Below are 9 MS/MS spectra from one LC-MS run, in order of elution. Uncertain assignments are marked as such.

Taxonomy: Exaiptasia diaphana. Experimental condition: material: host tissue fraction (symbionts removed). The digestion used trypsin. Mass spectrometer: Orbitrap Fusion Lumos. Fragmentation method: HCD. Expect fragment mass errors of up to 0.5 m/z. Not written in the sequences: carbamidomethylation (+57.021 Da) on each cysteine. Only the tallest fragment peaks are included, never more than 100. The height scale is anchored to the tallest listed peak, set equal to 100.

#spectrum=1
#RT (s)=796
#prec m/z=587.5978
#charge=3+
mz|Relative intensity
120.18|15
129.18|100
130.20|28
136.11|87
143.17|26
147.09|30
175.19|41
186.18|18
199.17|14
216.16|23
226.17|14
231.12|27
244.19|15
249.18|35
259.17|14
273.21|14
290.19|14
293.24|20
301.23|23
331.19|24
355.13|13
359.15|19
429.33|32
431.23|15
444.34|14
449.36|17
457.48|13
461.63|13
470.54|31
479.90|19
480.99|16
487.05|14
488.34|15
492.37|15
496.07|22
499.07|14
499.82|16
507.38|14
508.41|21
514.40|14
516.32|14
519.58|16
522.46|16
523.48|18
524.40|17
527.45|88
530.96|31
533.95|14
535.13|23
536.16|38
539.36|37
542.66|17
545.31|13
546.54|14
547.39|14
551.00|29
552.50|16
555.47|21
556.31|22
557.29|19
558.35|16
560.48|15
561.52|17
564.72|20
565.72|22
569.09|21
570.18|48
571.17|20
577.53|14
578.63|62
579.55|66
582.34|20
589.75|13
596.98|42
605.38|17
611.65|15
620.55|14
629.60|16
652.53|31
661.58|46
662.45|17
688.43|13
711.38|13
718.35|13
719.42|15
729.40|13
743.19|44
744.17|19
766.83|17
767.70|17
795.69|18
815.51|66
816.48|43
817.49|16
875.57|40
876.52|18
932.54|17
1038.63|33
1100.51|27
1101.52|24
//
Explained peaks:
120.18  F immonium
129.18  y1-18
136.11  Y immonium
147.09  y1
249.18  a2
429.33  y4
539.36  y10^2 or y5-18
569.09  b4
596.98  y11^2
661.58  y12^2
743.19  y13^2
Best hit: EFYEDSNGDM[Oxidation]KPGKK
Reliability: 0.99

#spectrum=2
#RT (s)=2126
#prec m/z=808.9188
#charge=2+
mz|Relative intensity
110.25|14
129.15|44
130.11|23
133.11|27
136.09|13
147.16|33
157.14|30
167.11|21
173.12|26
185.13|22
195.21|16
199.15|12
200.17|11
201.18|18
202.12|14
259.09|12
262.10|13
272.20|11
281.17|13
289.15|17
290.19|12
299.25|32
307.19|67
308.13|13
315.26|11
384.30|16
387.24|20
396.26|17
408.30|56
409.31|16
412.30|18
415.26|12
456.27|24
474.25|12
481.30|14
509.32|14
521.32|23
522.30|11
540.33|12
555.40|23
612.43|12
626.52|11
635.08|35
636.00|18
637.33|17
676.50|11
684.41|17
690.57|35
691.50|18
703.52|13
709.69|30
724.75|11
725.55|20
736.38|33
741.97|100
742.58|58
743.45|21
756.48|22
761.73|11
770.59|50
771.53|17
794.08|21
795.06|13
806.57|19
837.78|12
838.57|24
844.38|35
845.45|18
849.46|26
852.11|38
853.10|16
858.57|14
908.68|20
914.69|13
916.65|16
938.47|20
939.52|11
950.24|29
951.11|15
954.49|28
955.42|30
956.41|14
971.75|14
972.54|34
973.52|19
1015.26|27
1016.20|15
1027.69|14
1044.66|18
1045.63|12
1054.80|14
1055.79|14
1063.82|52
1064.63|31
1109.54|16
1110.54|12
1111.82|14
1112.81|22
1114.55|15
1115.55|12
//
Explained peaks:
129.15  y1-18
147.16  y1
259.09  b2
387.24  b3
408.30  y7^2
456.27  b4-18
474.25  b4
684.41  b6-17
916.65  y8
1044.66  y9
1045.63  y9 13C
Best hit: [Gln->pyro-Glu]-QM[Oxidation]QSVQTQLLDAKK
Reliability: 0.45

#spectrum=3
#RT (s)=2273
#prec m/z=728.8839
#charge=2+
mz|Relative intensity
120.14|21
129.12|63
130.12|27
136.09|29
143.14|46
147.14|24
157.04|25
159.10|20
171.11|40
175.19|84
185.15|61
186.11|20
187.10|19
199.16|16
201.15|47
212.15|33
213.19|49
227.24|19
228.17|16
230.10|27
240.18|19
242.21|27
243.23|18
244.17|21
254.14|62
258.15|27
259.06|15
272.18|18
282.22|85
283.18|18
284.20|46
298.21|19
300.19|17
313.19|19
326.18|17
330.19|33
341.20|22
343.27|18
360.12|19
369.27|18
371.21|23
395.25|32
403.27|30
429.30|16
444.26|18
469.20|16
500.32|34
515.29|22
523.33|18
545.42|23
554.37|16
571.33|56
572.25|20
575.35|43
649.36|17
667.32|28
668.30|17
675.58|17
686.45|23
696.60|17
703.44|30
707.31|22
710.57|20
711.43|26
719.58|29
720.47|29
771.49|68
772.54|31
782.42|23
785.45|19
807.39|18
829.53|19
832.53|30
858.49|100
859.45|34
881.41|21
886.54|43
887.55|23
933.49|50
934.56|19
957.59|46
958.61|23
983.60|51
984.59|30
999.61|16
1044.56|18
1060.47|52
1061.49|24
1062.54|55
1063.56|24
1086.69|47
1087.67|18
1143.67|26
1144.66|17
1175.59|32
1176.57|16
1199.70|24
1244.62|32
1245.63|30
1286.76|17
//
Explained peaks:
143.14  a2
171.11  b2
175.19  y1
242.21  b3
343.27  a4
371.21  b4
500.32  b5
545.42  y5
571.33  a6
686.45  b7
771.49  y7
772.54  y7 13C
858.49  y8
859.45  y8 13C
957.59  y9
958.61  y9 13C
1086.69  y10
1087.67  y10 13C
1286.76  y12
Best hit: AVAEEVSPEGITVR
Reliability: 0.95

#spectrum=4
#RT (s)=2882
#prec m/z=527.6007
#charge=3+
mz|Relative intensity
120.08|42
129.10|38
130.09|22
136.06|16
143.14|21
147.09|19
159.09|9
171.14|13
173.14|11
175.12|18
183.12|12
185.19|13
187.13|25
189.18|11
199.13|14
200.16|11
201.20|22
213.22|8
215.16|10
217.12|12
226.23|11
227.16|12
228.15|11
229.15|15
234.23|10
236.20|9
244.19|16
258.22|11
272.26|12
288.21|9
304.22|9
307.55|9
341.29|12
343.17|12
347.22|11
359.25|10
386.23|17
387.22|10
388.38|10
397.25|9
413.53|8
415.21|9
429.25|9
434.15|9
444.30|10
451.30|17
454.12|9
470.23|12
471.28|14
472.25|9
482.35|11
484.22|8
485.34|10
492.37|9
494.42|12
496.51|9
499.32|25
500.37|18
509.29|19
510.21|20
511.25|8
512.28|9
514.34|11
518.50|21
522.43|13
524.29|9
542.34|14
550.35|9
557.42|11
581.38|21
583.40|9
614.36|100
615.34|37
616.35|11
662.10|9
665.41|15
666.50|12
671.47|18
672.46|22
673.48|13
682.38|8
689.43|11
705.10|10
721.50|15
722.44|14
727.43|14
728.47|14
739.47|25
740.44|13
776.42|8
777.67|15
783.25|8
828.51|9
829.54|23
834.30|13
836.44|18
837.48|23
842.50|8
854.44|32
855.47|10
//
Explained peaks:
120.08  F immonium
129.10  y1-18
147.09  y1
244.19  a2
272.26  b2
347.22  y3
386.23  b3
494.42  y4
499.32  b4
581.38  y5
614.36  b5
615.34  b5 13C
665.41  y6-17
682.38  y6
727.43  b6
739.47  y7
740.44  y7 13C
842.50  b7
854.44  y8
855.47  y8 13C
Best hit: DRNLDIDGTSFSIK
Reliability: 0.99

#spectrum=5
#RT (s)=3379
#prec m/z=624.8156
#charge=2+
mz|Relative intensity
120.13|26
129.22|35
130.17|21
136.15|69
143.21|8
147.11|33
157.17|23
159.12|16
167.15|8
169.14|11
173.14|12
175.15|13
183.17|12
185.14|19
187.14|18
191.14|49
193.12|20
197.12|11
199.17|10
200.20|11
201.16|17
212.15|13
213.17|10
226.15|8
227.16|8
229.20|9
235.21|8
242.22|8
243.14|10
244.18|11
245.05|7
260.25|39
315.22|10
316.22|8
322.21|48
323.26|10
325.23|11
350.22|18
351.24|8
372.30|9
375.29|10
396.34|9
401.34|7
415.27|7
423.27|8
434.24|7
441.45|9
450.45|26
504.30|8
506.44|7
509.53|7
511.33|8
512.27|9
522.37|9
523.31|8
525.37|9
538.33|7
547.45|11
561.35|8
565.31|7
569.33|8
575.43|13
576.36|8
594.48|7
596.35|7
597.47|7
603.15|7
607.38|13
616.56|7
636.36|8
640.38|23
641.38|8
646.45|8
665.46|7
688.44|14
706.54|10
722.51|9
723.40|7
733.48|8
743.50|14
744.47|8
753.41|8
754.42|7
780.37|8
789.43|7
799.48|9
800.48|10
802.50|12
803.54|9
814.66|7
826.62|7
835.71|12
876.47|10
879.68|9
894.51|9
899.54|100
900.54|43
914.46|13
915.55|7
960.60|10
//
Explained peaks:
129.22  y1-18
147.11  y1
159.12  W immonium
242.22  y2-18
260.25  y2
322.21  a2
350.22  b2
375.29  y3
450.45  y8^2
504.30  y4
561.35  b4
575.43  y5
688.44  y6
802.50  y7
899.54  y8
900.54  y8 13C
Best hit: YWPNLAEDLK
Reliability: 0.99

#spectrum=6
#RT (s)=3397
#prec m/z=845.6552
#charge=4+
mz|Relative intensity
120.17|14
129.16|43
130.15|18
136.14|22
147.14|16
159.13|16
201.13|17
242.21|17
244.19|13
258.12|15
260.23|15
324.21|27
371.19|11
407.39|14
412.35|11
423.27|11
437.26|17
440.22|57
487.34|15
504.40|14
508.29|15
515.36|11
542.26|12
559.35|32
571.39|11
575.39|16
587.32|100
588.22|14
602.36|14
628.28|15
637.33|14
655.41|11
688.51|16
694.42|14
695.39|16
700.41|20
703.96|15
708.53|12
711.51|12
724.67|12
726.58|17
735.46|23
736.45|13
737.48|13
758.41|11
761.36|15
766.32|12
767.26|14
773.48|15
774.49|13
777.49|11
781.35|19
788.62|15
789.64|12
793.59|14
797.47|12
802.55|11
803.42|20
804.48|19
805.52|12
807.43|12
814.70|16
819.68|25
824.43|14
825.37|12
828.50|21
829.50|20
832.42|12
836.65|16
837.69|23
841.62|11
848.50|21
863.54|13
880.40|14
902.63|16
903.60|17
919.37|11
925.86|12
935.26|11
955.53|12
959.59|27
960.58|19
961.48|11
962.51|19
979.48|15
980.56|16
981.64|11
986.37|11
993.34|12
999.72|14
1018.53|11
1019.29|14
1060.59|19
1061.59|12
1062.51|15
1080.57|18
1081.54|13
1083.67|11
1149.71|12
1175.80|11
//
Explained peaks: -
Best hit: no peptide assigned

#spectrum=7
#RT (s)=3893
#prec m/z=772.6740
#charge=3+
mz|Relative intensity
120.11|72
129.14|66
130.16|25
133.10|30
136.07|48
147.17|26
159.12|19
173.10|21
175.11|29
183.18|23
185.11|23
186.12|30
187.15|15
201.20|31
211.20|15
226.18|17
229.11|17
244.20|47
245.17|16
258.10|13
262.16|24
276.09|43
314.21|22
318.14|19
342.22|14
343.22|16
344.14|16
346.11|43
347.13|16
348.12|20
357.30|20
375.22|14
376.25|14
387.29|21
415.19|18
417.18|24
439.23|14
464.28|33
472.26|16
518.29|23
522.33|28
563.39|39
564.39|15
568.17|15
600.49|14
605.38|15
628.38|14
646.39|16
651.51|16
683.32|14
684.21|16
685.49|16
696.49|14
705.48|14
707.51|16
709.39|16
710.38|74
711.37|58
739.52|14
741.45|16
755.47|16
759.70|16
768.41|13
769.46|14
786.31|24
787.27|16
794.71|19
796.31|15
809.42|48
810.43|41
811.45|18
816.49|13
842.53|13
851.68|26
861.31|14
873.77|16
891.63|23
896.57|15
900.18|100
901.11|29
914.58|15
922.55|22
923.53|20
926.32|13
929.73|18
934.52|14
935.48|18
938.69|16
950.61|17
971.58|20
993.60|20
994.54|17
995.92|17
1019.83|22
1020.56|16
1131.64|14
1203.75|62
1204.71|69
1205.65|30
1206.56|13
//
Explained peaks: -
Best hit: unidentified

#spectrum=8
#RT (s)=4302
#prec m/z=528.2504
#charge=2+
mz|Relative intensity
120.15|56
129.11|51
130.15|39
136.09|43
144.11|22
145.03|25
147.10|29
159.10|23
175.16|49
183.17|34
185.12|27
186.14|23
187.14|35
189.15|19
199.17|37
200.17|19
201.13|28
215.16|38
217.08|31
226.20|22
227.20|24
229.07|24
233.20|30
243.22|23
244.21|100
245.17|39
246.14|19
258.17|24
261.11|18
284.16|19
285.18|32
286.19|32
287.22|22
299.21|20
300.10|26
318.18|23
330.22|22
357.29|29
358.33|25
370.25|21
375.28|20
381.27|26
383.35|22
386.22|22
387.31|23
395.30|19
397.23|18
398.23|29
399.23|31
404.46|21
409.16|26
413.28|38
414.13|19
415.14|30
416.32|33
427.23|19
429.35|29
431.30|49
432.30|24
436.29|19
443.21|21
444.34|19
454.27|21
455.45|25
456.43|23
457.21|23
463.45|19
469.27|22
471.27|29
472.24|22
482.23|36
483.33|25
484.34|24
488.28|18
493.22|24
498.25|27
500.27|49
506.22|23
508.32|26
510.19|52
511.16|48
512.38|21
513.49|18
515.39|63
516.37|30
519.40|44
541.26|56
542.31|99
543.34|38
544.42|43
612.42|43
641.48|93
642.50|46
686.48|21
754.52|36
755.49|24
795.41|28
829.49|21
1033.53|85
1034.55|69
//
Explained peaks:
136.09  Y immonium
175.16  y1
226.20  b2-18
227.20  b2-17
244.21  b2
284.16  b3-17
427.23  b5-18
498.25  y3
519.40  parent-18^2
Best hit: KDGGSICYR
Reliability: 0.60

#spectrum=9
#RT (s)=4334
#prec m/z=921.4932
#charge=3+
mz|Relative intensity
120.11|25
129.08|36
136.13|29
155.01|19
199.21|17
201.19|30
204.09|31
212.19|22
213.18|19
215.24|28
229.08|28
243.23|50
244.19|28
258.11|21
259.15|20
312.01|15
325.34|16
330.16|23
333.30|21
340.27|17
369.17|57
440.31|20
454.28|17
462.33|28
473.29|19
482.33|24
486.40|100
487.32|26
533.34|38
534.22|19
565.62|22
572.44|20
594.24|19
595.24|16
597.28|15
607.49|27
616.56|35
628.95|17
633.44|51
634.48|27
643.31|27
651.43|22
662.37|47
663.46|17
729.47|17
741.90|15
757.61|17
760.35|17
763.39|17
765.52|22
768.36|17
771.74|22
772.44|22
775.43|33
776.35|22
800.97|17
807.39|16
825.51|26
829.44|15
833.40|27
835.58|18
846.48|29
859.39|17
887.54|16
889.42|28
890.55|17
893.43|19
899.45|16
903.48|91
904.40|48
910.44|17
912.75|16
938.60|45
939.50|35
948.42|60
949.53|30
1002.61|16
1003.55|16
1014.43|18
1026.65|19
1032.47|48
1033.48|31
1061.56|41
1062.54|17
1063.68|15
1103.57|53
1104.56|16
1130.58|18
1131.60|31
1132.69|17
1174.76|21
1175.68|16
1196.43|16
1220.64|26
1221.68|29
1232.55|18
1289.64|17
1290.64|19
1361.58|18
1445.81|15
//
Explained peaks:
120.11  F immonium
129.08  y1-18
136.13  Y immonium
486.40  y4
487.32  y4 13C
633.44  y5
634.48  y5 13C
662.37  b6
663.46  b6 13C
807.39  y15^2 or b7-18
825.51  b7
833.40  y7
938.60  b8
948.42  y8
949.53  y8 13C
1061.56  y9
1062.54  y9 13C
1131.60  b10-18
1132.69  b10-18 13C
1174.76  y10
1175.68  y10 13C
1220.64  b11
1289.64  y11
1445.81  y13
Best hit: LKTVYGYLPNAPGVDLIDAEFPLEK
Reliability: 0.99